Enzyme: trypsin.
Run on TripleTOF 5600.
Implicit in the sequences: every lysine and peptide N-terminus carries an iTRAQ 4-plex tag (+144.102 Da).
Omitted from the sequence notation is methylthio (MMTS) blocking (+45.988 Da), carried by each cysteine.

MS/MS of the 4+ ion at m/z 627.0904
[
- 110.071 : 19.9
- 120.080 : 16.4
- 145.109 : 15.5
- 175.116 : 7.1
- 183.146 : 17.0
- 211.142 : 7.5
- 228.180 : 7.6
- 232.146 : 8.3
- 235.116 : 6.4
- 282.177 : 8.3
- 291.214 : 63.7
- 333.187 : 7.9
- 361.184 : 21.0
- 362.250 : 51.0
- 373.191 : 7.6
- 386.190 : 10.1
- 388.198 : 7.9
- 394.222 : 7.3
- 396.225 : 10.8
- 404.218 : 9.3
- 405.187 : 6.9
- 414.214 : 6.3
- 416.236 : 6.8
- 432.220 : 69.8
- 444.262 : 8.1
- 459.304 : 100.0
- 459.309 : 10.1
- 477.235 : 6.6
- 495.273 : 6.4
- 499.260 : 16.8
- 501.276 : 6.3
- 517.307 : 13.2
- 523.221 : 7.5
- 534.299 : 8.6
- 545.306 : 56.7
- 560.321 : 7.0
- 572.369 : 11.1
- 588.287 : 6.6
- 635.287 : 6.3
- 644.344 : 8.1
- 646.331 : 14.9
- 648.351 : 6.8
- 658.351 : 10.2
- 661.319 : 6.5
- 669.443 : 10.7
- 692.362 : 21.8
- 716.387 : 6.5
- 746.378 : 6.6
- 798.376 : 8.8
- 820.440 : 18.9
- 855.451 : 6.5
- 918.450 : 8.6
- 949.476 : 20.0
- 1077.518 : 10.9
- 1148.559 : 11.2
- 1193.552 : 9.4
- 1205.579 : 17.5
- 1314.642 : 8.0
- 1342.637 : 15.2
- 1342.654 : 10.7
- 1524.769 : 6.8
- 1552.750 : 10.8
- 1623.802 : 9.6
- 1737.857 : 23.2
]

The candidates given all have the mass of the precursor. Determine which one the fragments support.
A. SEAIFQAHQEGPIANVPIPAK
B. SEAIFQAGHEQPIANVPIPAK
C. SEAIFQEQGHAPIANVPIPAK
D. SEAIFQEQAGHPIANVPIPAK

It's D: SEAIFQEQAGHPIANVPIPAK.

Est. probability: 99%
Peak labels:
* 110.071 = Imm-H
* 120.080 = Imm-F
* 145.109 = intact tag
* 211.142 = PI internal
* 232.146 = b1+
* 235.116 = HP internal
* 291.214 = y1+
* 333.187 = a2+
* 361.184 = b2+
* 362.250 = y2+
* 396.225 = PIAN internal
* 404.218 = a3+
* 414.214 = b3-H2O+
* 432.220 = b3+
* 459.304 = y3+
* 517.307 = a4+
* 545.306 = b4+
* 669.443 = y5+
* 692.362 = b5+
* 820.440 = b6+
* 949.476 = b7+
* 1077.518 = b8+
* 1148.559 = b9+
* 1205.579 = b10+
* 1342.654 = b11+
* 1623.802 = b14+
* 1737.857 = b15+